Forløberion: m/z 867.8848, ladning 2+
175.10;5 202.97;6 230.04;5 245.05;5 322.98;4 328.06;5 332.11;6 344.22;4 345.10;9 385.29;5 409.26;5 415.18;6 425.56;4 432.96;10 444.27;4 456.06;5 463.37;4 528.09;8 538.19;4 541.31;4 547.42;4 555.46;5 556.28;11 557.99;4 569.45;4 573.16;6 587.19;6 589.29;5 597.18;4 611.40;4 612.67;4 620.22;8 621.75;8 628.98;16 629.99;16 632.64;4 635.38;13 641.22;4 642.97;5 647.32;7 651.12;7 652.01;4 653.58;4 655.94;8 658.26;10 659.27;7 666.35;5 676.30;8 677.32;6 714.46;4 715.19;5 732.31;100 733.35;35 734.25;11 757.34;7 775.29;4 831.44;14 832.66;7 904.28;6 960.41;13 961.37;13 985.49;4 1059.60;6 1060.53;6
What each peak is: 635.38 -> y(6); 732.31 -> y(7); 831.44 -> y(8); 960.41 -> y(9); 1059.60 -> y(10); 202.97 -> b(2); 332.11 -> b(3); 432.96 -> b(4); 676.30 -> b(6); 775.29 -> b(7); 904.28 -> b(8); 415.18 -> b(4)-18; 658.26 -> b(6)-18; 757.34 -> b(7)-18; 985.49 -> b(9)-18; 733.35 -> y(7)+i
Top hit: SDETQDVEVPGNGTMR
Estimated confidence: firm, 99%
Elemental formula: C68H111N21O30S
Calculated mass: 1733.7526 Da
Error: +1.4 ppm
Bond coverage: 8 of 15
Observed mass: 1733.755 Da

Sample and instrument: Species in the dataset: Rhizobium sp. Leaf68 and Sphingomonas sp. Leaf257. The protein sample was treated with trypsin for digestion. Mass spectrometer Orbitrap Fusion, fragmentation HCD. MS2 resolution: low (0.5 m/z tolerance).